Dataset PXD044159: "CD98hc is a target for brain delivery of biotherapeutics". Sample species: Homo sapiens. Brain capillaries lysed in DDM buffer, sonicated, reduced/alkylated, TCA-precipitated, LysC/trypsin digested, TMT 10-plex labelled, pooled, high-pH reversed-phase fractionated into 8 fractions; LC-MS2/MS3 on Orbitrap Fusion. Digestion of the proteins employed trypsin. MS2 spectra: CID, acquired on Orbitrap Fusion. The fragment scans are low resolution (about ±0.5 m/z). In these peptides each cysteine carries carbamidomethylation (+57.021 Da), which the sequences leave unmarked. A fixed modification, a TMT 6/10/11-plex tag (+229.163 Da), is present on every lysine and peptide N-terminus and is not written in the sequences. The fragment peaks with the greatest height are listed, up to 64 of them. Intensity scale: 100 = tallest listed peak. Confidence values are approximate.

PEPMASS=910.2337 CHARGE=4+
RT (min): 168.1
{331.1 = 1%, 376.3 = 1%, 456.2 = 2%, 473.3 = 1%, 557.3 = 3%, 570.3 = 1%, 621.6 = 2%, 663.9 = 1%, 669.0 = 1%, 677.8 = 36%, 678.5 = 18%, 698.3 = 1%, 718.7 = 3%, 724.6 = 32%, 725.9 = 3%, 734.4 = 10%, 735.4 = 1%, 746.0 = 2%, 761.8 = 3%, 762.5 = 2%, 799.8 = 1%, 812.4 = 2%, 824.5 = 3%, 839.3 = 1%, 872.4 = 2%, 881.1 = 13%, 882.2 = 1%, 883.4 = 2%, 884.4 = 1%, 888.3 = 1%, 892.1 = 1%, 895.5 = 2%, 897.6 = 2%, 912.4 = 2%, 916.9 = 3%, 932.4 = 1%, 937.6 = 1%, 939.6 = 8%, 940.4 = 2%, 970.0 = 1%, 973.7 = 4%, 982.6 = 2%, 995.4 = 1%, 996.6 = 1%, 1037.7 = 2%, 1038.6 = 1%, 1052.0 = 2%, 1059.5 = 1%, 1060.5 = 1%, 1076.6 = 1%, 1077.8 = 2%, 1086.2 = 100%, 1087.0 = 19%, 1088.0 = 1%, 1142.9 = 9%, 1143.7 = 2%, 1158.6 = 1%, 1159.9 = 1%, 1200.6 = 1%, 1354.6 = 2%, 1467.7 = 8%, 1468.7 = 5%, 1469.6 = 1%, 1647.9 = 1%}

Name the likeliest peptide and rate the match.
DQPQNVSENLLPQNAPNYWYLQGLIHK - 0.99

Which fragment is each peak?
[(677.8, "b10++"), (724.6, "y16+++"), (734.4, "b11++"), (812.4, "b5+"), (881.1, "y12++ or y20+++"), (883.4, "a6+"), (916.9, "y13++"), (939.6, "b15++"), (973.7, "y14++"), (1086.2, "y16++"), (1142.9, "y17++"), (1354.6, "b10+"), (1467.7, "b11+"), (1468.7, "b11+ isotope")]